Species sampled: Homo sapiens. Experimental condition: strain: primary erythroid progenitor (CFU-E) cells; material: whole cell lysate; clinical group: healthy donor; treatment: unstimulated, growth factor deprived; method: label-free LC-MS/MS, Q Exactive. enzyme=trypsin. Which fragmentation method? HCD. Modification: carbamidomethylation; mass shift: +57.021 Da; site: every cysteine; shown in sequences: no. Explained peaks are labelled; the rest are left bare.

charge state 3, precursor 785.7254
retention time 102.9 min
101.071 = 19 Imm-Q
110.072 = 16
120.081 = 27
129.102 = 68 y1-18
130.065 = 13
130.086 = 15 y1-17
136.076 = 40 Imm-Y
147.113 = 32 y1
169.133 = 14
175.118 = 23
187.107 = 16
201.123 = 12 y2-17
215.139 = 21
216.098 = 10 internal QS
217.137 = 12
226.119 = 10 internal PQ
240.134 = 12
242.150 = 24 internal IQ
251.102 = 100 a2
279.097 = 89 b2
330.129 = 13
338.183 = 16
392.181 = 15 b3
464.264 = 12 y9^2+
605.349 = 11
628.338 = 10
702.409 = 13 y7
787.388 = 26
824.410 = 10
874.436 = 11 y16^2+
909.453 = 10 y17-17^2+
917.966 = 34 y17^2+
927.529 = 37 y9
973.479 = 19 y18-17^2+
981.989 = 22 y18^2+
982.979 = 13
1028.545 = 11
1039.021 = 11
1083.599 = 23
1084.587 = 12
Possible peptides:
1. DYIQSTMETEKTPQGLSNLAK picked at isotope +1, fairly high
Calculated mass: 2353.1471 Da
Explained intensity: 66%
Protein's organism: Homo sapiens
Neutral mass: 2354.154 Da (M+1 peak)